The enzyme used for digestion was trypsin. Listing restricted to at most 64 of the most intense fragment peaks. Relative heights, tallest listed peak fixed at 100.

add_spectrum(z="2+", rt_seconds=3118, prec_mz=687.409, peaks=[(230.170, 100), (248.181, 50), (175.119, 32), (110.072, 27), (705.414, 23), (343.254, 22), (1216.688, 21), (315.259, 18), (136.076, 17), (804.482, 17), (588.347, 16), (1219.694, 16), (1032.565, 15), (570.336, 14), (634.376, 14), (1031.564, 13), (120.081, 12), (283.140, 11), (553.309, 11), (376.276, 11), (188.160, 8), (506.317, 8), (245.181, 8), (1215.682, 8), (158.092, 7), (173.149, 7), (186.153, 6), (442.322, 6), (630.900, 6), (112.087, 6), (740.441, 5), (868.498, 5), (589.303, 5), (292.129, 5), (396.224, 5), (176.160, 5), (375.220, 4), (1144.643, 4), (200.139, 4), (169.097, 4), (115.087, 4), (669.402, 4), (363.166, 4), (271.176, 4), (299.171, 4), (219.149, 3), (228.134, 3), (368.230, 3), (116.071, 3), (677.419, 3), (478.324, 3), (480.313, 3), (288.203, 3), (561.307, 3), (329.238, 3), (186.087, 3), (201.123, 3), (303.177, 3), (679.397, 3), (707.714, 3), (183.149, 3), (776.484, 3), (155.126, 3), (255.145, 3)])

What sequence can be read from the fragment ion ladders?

Neutral mass 1372.803 Da (precursor m/z 687.409, 2+).

With water plus a proton (19.018) as the starting point, the y ladder from the C-terminus reads:
y1 175.119: +156.101 = R
y2 288.203: +113.084 = L/I
y? 570.336: +282.133 = residues left unassigned
y? 669.402: +99.066 = V
y? 740.441: +71.039 = A
y? 868.498: +128.057 = Q
y? 1031.564: +163.066 = Y
Intact peptide (MH+) less the final y ion: 342.25 = L/I with the terminal +229.16

The b series is read from the N-terminus and starts from a proton (1.007):
b1 343.254: +342.247 = L/I with the terminal +229.16
b2 506.317: +163.063 = Y
b3 634.376: +128.059 = Q
b4 705.414: +71.038 = A
b5 804.482: +99.068 = V

Combined: [TMT6plex]-LYQAV<gap 282.133>LR. These steps give only the mass of each gap. L stands for leucine or isoleucine, which have the same mass.

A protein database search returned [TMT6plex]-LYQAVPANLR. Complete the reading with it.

- PAN: calculated 282.133, observed 282.133
Whole peptide: calculated 1372.803 Da, measured 1372.803.

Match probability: 99%
Peak labels: immonium R-NH3 at 112.087, immonium Y at 136.076, y1-NH3 at 158.092, y1 at 175.119, tag ion at 230.170, y2-NH3 at 271.176, int(PAN) at 283.140, y2 at 288.203, int(QAV) at 299.171, a1 at 315.259, b1 at 343.254, int(YQA) at 363.166, int(QAVP) at 396.224, a2 at 478.324, b2 at 506.317, y5-NH3 at 553.309, y5 at 570.336, b3 at 634.376, y6 at 669.402, a4 at 677.419, b4 at 705.414, y7 at 740.441, a5 at 776.484, b5 at 804.482, y8 at 868.498, y9 at 1031.564, y9 M+1 at 1032.565